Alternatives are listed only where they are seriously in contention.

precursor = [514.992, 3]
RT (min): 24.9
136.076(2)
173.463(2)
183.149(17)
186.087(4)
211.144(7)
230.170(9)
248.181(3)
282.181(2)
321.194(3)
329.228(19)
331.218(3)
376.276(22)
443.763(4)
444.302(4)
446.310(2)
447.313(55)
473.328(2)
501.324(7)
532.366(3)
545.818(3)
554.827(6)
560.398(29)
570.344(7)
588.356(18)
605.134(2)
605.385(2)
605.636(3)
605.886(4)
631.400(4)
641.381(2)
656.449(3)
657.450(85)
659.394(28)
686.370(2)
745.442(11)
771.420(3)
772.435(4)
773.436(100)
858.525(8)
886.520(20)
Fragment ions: 376.276 is y1 | 447.313 is y2 | 560.398 is y3 | 657.450 is y4 | 329.228 is y4++ | 331.218 is b1 | 444.302 is b2 | 501.324 is b3 | 588.356 is b4 | 659.394 is b5 | 773.436 is b6 | 886.520 is b7 | 570.344 is b4-H2O | 641.381 is b5-H2O | 473.328 is a3 | 631.400 is a5 | 745.442 is a6 | 858.525 is a7 | 183.149 is int LP-CO | 186.087 is int AN | 211.144 is int LP | 282.181 is int PLA | 230.170 is cleaved tag
Proposed peptide: [TMT6plex]-TLGSANLPLAK[TMT6plex]
Chance of being right: 99%
Also possible: none
Molecular formula: C64[13C]8H125N15[15N]2O19; Theoretical neutral mass: 1541.9547 Da; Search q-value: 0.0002; From protein: Angiotensin-converting enzyme (ACE, P12821); Measured neutral mass: 1541.954 Da

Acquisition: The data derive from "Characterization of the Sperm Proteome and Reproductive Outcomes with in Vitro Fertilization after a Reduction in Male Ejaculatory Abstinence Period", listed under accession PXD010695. Material from Homo sapiens was analysed. Sample details: material: sperm from semen; clinical group: normal. The proteins were cleaved with trypsin. The instrument in this experiment was Orbitrap Fusion; ions were fragmented by HCD.